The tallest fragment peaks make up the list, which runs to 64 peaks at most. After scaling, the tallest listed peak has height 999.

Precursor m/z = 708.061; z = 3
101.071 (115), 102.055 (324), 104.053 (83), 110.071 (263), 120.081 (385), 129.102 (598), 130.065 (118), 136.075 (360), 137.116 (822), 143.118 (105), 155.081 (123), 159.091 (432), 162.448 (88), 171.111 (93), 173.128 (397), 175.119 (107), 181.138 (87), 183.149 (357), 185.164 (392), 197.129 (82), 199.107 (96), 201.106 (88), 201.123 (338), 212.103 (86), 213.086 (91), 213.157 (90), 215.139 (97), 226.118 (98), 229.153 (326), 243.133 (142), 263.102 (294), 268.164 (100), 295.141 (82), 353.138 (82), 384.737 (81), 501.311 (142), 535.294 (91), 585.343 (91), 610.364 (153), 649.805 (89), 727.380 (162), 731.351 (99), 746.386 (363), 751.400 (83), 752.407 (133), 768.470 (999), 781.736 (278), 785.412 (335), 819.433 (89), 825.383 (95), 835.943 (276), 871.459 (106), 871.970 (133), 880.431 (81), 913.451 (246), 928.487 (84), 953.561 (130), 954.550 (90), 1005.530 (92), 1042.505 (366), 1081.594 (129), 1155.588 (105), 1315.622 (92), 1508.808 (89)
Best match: IGPIATPDYIQNAPGLPKTR
Confidence: 99%
Not ruled out: none
Modifications: none
Theoretical neutral mass: 2121.1582 Da
Explained intensity: 25%
Cleavages seen: 10 of 19
Protein match: Acetyl-coenzyme A synthetase, cytoplasmic (ACSS2, Q9NR19)
Organism: Homo sapiens
Neutral mass: 2121.161 Da
Residues whose order the peaks leave open: I1-G2, P7-I10, N12-A13, P14-L16, P17-T19
Peak labels:
101.071 115 imm Q
102.055 324 ?
104.053 83 ?
110.071 263 ?
120.081 385 ?
129.102 598 ?
130.065 118 ?
136.075 360 imm Y
137.116 822 ?
143.118 105 a2
155.081 123 ?
159.091 432 ?
162.448 88 ?
171.111 93 b2
173.128 397 ?
175.119 107 y1
181.138 87 ?
183.149 357 ?
185.164 392 ?
197.129 82 ?
199.107 96 ?
201.106 88 ?
201.123 338 ?
212.103 86 ?
213.086 91 ?
213.157 90 ?
215.139 97 ?
226.118 98 int(APG)
229.153 326 ?
243.133 142 ?
263.102 294 ?
268.164 100 b3
295.141 82 ?
353.138 82 ?
384.737 81 y7^2
501.311 142 y4
535.294 91 ?
585.343 91 ?
610.364 153 ?
649.805 89 ?
727.380 162 ?
731.351 99 ?
746.386 363 ?
751.400 83 ?
752.407 133 ?
768.470 999 y7
781.736 278 ?
785.412 335 y14^2
819.433 89 ?
825.383 95 ?
835.943 276 y15^2
871.459 106 y16^2
871.970 133 ?
880.431 81 ?
913.451 246 ?
928.487 84 ?
953.561 130 y9
954.550 90 ?
1005.530 92 ?
1042.505 366 ?
1081.594 129 y10
1155.588 105 ?
1315.622 92 ?
1508.808 89 ?

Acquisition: Organism of origin: Homo sapiens. Sample conditions: material: cell lysate; method: SILAC, Q Exactive; silac pair: MCF-10A vs MCF-7. enzyme=trypsin. Fragmented by HCD.